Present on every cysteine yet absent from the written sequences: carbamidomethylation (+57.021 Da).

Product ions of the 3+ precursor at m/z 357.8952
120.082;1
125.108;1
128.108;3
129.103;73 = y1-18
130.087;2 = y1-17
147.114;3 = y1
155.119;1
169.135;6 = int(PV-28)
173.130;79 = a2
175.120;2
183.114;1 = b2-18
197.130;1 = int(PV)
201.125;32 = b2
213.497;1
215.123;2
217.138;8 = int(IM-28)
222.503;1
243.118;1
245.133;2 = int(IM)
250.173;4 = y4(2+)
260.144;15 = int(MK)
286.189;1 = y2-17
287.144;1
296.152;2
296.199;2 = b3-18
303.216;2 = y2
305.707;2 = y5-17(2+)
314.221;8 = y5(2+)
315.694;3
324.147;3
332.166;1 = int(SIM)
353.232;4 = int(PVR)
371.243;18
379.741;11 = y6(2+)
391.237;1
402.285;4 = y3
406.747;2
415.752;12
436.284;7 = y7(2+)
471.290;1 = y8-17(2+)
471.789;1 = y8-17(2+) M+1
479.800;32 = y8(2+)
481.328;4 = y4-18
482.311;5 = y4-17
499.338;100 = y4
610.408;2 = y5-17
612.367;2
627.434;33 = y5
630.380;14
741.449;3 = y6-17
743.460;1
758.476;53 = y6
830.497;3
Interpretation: ISIMKPVRK
Chance of being right: 99%
Alternative assignments: none
Modifications: none
Formula: C48H90N14O11S
Calculated monoisotopic mass: 1070.6634 Da
Mass error: +0.3 ppm
Cleavages seen: 8 of 8
Neutral mass: 1070.664 Da
Peptide ends: one end was not made by the enzyme
Stretches of unproven order: none

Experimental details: Protease used: trypsin. Recorded with HCD fragmentation (instrument: Orbitrap Exploris 480).